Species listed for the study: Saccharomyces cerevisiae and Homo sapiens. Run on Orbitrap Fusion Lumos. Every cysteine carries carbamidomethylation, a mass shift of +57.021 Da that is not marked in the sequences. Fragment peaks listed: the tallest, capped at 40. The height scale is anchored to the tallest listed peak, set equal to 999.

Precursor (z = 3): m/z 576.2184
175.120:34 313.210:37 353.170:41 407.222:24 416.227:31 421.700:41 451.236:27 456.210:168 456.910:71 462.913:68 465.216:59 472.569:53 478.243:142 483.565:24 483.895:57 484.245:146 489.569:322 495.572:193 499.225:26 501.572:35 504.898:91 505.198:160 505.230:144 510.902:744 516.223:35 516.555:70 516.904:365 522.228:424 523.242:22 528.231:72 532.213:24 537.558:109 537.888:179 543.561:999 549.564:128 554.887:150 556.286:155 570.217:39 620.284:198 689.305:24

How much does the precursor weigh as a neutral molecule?
Result 1725.633 Da; calc: (m/z − 1.00728) × 3.

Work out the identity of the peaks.
* 175.120 = y1
* 523.242 = y4
* 620.284 = y5
* 313.210 = b2
* 505.230 = y4-18
* 556.286 = y5-64
* 689.305 = y6-98
* 353.170 = b5-98^2
* 421.700 = b6-98^2
* 505.198 = b7-98^2
* 543.561 = precursor-98^3
* 554.887 = precursor-64^3
* 570.217 = precursor-18^3

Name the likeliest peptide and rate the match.
RRS(ph)RS(ph)HS(ph)PM(ox)SNR, 98%

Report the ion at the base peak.
At m/z 543.561 the ion is precursor-98^3, which denotes the whole peptide after loss of phosphoric acid.

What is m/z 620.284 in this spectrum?
m/z 620.284 is assigned as y5, that is, the last 5 residues (PMSNR), charge 1+.